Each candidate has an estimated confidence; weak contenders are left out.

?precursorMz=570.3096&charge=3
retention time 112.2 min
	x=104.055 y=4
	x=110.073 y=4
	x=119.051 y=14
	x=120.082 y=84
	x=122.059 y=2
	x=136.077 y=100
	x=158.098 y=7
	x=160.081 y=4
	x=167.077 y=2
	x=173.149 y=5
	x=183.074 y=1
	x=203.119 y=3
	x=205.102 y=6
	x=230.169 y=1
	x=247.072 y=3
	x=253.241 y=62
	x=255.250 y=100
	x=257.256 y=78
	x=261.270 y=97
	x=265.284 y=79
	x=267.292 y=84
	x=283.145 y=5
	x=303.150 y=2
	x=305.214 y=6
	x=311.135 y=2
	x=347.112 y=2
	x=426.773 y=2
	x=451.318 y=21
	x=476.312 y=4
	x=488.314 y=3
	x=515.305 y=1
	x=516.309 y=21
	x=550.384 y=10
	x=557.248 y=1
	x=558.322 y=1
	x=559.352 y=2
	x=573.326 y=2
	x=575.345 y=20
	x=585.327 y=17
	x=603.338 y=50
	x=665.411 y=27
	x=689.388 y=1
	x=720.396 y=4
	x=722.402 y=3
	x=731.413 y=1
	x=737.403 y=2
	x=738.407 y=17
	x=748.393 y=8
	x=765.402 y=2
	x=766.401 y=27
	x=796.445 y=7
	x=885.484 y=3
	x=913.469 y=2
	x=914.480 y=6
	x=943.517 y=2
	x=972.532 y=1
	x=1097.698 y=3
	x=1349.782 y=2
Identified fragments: 451.318 y1 +K[TMTpro], 550.384 y2 +V, 665.411 y3 +D, 796.445 y4 +M, 943.517 y5 +F, 516.309 b2 +[TMTpro]-PN, 603.338 b3 +S, 766.401 b4 +Y, 913.469 b5 +F, 585.327 b3-H2O, 748.393 b4-H2O, 488.314 a2, 575.345 a3, 738.407 a4, 120.082 F immonium, 136.077 Y immonium, 305.214 intact tag
Ranked matches:
  [TMTpro]-PNSYFMDVK[TMTpro]: high
Mods: a TMTpro tag on the N-terminus and a TMTpro tag on K9
Error: -4.8 ppm
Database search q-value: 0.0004
Observed mass: 1707.907 Da
Peptide ends: one end was not made by the enzyme
Residues whose order the peaks leave open: P1-N2

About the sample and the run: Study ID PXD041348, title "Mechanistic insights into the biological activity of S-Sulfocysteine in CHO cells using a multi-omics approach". The sample comes from Cricetulus griseus. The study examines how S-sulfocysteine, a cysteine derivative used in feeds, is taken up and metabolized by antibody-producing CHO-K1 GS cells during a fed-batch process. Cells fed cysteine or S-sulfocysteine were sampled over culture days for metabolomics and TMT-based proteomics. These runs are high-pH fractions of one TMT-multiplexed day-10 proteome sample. Recorded for this sample: run type: fraction series; strain: CHO-K1 GS; material: cells; extract: tryptic peptides, high pH reversed-phase fraction; fraction: fraction 3. Proteins were cut into peptides with trypsin. Data were collected on timsTOF Pro.